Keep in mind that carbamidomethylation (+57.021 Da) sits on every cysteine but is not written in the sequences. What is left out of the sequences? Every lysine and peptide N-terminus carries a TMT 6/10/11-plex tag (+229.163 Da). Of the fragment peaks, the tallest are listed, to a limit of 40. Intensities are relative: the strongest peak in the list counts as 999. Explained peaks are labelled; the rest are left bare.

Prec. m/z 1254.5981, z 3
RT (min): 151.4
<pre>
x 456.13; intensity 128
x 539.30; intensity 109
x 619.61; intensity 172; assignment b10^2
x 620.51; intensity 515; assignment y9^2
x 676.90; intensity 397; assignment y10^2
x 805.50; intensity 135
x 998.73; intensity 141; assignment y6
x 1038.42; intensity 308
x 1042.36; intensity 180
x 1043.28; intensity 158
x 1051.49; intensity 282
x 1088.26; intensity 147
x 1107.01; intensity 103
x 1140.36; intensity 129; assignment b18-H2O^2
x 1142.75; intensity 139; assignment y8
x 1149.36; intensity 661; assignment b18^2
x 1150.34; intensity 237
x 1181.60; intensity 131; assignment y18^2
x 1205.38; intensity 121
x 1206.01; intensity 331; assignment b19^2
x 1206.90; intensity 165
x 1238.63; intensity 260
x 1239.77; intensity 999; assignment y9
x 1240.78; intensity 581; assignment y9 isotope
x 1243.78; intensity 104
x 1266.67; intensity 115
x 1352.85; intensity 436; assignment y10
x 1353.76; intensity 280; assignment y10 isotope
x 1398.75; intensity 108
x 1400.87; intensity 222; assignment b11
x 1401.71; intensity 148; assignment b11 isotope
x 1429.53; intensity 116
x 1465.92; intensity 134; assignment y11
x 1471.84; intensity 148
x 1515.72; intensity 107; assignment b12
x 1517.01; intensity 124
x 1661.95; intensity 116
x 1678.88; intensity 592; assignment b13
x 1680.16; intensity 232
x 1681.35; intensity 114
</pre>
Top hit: FGALSVSCEGYDYPDDQYILPGSCGLEYK - 90%
Chemical formula: C163[13C]8H251N35[15N]2O54S2; Precursor mass error: +1.1 ppm; Share of listed intensity explained: 64%; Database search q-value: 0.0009; Taxon: Paratrimastix pyriformis

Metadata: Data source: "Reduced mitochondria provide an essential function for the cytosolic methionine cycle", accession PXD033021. Sample: Paratrimastix pyriformis. Peptides were produced with trypsin as the protease. These are CID spectra acquired on Orbitrap Fusion. Fragment m/z values are accurate only to about 0.5.